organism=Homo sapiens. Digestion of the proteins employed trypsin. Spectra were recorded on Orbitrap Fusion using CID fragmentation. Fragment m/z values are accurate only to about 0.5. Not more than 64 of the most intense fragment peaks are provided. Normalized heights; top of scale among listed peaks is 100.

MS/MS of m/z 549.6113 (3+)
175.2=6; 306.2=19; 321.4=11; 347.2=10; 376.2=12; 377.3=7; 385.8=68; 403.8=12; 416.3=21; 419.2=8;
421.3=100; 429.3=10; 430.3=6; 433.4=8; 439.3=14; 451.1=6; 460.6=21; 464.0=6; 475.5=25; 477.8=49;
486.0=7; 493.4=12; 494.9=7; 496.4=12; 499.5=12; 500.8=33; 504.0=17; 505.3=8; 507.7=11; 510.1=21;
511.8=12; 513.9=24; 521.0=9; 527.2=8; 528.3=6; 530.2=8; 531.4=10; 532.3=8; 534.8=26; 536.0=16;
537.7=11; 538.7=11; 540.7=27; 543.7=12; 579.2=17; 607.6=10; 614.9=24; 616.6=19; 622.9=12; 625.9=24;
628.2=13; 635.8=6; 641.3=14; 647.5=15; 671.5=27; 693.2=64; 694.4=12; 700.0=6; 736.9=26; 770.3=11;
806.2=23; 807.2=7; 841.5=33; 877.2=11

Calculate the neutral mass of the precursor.
Using (m/z − 1.00728) × 3, the mass is 1645.812 Da.

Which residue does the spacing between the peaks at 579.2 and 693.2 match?
The separation is 114.0, consistent with asparagine (N) at residue mass 114.0.

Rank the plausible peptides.
(tmt)-ADPQEAINC(cam)LMR
Estimated confidence: very strong

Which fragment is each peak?
y1 (175.2) | y2 (306.2) | y3 (419.2) | y4 (579.2) | y5 (693.2) | y6 (806.2) | y6^2 (403.8) | y7^2 (439.3) | y8^2 (504.0) | y10^2 (616.6) | b2 (416.3) | b4 (641.3) | b5 (770.3) | b5^2 (385.8) | b6 (841.5) | b6^2 (421.3) | b7^2 (477.8) | b8^2 (534.8) | b9^2 (614.9) | b10^2 (671.5) | b11^2 (736.9) | y8-H2O^2 (494.9) | precursor-H2O^3 (543.7) | y5+i (694.4) | y6+i (807.2)

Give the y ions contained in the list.
y1, y2, y3, y4, y5, y6, y7, y8 and y10.

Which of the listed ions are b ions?
b2, b4, b5, b6, b7, b8, b9, b10 and b11.

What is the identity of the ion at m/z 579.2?
At m/z 579.2 the ion is y4, which denotes the last 4 residues (CLMR), charge 1+.

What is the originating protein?
Alpha-soluble NSF attachment protein (NAPA, P54920), residues 95 to 106.